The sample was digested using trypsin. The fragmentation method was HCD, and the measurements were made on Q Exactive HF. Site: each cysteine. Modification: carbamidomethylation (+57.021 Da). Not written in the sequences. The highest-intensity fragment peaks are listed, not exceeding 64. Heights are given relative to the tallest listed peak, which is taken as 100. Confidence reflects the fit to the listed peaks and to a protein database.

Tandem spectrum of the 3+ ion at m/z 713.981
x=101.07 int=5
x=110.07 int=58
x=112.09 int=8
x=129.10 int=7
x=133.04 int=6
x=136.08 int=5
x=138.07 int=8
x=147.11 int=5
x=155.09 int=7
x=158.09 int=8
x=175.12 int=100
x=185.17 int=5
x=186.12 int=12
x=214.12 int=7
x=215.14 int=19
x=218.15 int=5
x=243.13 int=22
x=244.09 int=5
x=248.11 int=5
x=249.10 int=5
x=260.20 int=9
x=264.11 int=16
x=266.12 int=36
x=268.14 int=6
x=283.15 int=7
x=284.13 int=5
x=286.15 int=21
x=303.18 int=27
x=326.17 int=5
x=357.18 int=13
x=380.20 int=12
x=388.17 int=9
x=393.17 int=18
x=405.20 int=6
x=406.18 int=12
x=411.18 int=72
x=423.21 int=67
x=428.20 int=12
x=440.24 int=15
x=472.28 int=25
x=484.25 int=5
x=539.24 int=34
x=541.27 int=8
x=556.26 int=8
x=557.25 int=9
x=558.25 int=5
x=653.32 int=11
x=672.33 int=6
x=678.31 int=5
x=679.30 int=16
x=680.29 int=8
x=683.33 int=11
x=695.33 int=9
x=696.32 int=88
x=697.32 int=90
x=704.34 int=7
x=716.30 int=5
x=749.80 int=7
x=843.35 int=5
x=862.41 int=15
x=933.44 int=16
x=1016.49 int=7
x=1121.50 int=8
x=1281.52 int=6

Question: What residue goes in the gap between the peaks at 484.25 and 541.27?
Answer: The gap equals 57.02 and corresponds to glycine (G), which has a residue mass of 57.02.

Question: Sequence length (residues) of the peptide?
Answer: Length: 20 residues.

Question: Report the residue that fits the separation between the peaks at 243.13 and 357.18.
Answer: It works out to 114.05, which fits asparagine (N) (residue mass 114.04).

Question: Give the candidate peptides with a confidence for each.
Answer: LENVSVGCCGMAGTYGHEAK (very high)

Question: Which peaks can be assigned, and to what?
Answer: 110.07: imm H, 129.10: y1-18, 133.04: imm C(cam), 136.08: imm Y, 147.11: y1, 215.14: a2, 218.15: y2, 243.13: b2, 357.18: b3, 484.25: y4, 541.27: y5, 704.34: y6, 749.80: y14^2, 862.41: y8, 933.44: y9, 1121.50: y11, 1281.52: y12